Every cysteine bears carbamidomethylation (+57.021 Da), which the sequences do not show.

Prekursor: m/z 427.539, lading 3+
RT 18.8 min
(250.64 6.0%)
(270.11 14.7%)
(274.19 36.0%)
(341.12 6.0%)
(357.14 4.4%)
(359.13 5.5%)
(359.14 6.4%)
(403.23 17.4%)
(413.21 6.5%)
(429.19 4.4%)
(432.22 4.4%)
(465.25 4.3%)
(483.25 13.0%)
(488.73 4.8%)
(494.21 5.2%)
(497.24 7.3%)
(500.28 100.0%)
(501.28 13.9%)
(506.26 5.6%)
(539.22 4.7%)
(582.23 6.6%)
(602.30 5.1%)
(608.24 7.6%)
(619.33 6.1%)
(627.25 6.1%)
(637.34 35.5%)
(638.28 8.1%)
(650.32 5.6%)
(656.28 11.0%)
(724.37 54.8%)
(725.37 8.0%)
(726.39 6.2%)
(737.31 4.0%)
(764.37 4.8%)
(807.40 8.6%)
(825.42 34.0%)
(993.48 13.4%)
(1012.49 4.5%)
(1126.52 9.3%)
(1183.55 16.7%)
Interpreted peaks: 274.19 is y2, 403.23 is y3, 500.28 is y4, 250.64 is y4++, 637.34 is y5, 724.37 is y6, 825.42 is y7, 413.21 is y7++, 506.26 is y8++, 1126.52 is y9, 1183.55 is y10, 270.11 is b3, 483.25 is y4-NH3, 619.33 is y5-H2O, 539.22 is b5-H2O, 359.14 is int GDW
Peptide call: PGDWTSHPEVR [very strong, 99%]
Modified residues: none
Chemical formula: C56H81N17O18
Monoisotopic mass: 1279.5945 Da
Matched intensity: 70%
Cleavages seen: 9 of 10
Observed mass: 1279.595 Da
Order not shown by the fragments: V10-R11

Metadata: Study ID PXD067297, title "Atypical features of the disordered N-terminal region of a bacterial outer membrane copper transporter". Sampled organism(s): Caulobacter vibrioides NA1000. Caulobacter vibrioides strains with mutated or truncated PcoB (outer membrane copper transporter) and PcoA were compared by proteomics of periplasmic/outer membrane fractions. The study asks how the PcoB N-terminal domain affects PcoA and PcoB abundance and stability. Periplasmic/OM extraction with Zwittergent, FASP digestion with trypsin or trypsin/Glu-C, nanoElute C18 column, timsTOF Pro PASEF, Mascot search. Sample conditions: strain: NA1000; medium: PYE. The enzyme used for digestion was trypsin. Acquired on timsTOF Pro.